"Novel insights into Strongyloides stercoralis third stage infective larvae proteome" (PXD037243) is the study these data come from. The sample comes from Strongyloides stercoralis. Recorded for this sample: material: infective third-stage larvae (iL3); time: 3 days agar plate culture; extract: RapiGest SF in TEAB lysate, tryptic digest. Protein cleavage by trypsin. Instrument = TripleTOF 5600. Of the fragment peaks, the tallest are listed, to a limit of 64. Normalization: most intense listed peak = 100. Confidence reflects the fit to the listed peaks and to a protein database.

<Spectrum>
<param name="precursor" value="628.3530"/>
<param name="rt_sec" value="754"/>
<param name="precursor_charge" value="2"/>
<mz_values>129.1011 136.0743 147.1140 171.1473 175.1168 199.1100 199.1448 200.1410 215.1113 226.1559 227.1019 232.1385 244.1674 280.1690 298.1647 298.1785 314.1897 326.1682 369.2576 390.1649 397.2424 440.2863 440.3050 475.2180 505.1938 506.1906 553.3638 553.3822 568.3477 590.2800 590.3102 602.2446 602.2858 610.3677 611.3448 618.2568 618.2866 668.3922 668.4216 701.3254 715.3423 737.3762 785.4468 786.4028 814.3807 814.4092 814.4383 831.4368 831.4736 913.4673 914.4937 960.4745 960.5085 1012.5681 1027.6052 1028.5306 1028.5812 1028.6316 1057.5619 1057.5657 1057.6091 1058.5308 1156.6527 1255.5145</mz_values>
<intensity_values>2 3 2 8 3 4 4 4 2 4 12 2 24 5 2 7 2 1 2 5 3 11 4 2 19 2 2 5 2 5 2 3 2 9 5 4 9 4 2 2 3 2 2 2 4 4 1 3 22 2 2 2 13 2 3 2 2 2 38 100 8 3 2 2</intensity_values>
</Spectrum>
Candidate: VVPEYDIPVPK
Chance of being right: 0.99
Modified residues: none; Elemental formula: C60H94N12O17; Theoretical neutral mass: 1254.6860 Da; Precursor mass error: +4.3 ppm; Share of listed intensity explained: 39%; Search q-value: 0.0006; Source protein: Inner centromere protein ARK-binding domain-containing protein (A0A0K0E120); Location: 406-416; Organism: Strongyloides stercoralis; Measured neutral mass: 1254.691 Da
Fragment ions: y9 (1057.5619), y2 (244.1674), y7 (831.4736), internal-PEYD (505.1938), y8 (960.5085), y4 (440.2863), a2 (171.1473), internal-PEY (390.1649), y6 (668.3922), b2 (199.1448), y2-H2O (226.1559), immonium Y (136.0743), b8 (913.4673), y1 (147.1140), y5 (553.3638), y1-H2O (129.1011), y7-NH3 (814.4383)